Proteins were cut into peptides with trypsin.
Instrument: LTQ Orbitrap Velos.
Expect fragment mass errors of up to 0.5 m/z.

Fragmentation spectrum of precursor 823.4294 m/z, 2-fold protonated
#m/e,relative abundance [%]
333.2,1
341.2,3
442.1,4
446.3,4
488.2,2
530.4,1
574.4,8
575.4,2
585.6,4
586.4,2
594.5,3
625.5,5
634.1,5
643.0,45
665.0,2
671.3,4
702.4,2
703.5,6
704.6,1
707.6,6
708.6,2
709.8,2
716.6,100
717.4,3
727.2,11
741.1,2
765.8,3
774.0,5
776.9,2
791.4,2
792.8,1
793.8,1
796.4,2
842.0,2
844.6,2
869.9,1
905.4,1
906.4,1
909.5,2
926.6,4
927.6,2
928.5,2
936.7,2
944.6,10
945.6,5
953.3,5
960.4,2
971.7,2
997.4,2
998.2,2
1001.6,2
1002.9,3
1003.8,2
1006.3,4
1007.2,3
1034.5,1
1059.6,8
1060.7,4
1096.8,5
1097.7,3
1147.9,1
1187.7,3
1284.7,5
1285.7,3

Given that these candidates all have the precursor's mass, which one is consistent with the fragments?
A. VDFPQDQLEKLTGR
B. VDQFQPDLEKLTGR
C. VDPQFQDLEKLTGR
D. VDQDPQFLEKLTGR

A (VDFPQDQLEKLTGR). Per candidate, the matched b and y ions number 15 for A, 7 for B, 9 for C and 8 for D.

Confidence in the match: confident
Explained peaks: y3 at 333.2, y4 at 446.3, y5 at 574.4, y6 at 703.5, y8 at 944.6, y9 at 1059.6, y10 at 1187.7, y10++ at 594.5, y11 at 1284.7, y11++ at 643.0, y12++ at 716.6, y13++ at 774.0, y8-H2O at 926.6, y5 isotope at 575.4, y6 isotope at 704.6, y8 isotope at 945.6, y9 isotope at 1060.7